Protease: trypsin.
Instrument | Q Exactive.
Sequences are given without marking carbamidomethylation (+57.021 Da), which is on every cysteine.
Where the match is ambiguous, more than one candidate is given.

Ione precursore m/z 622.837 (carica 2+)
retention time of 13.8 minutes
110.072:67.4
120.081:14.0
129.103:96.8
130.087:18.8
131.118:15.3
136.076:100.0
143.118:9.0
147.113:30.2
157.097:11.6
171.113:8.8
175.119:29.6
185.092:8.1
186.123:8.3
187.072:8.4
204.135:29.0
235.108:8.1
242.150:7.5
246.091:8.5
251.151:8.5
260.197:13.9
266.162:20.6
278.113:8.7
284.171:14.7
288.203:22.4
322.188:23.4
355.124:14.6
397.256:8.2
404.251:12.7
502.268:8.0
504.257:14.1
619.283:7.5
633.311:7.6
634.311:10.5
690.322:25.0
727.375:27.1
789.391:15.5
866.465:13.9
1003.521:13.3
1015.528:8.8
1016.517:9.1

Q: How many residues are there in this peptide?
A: The peptide has 11 residues.

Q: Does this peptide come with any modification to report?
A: No, there is none to report.

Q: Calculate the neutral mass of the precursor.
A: 1243.659 Da, found by subtracting 1.00728 from the m/z and multiplying the difference by 2.

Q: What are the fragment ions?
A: 147.11 (y1+); 204.14 (y2+); 404.25 (y4+); 866.47 (y8+); 1003.52 (y9+); 502.27 (y9++); 242.15 (b2+); 129.10 (y1-H2O+); 130.09 (y1-NH3+); 186.12 (y2-H2O+); 110.07 (immonium H); 136.08 (immonium Y)

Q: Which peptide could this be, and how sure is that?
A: LQHGEYISLGK
Reliability: almost certain, 99%